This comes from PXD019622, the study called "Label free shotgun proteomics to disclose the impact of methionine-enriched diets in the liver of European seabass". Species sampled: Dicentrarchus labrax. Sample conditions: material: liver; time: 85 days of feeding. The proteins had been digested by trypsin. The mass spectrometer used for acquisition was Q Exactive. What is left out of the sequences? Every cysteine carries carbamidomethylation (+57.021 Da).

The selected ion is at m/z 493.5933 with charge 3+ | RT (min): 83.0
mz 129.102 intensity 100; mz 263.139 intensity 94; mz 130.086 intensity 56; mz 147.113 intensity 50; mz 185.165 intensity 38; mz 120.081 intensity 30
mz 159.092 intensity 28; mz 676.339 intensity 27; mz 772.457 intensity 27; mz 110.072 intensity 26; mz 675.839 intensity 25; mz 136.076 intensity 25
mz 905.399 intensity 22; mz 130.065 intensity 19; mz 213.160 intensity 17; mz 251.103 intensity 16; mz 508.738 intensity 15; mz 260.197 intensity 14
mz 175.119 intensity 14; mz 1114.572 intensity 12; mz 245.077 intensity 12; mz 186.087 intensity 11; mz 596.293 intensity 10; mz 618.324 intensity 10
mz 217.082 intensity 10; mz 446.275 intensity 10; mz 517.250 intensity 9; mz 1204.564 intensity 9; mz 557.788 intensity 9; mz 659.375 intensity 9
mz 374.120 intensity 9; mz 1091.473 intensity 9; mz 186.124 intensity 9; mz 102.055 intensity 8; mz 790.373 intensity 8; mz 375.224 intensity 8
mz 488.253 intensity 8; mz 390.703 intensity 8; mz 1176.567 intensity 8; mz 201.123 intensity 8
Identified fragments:
147.113,y1
260.197,y2
446.275,y3
618.324,y9++
675.839,y10++
517.250,b8++
129.102,y1-H2O
130.086,y1-NH3
508.738,b8-NH3++
374.120,int(DEE)
102.055,imm(E)
120.081,imm(F)
159.092,imm(W)
676.339,y10++ isotope
Sequence: KDEELFRDWLK - very high
Formula: C68H103N17O20; Mass error: +1.0 ppm; Bonds covered: 5 of 10; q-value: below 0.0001; Protein match: Barrier-to-autointegration factor (banf1, A0A8P4KD63); Order not shown by the fragments: E3-D8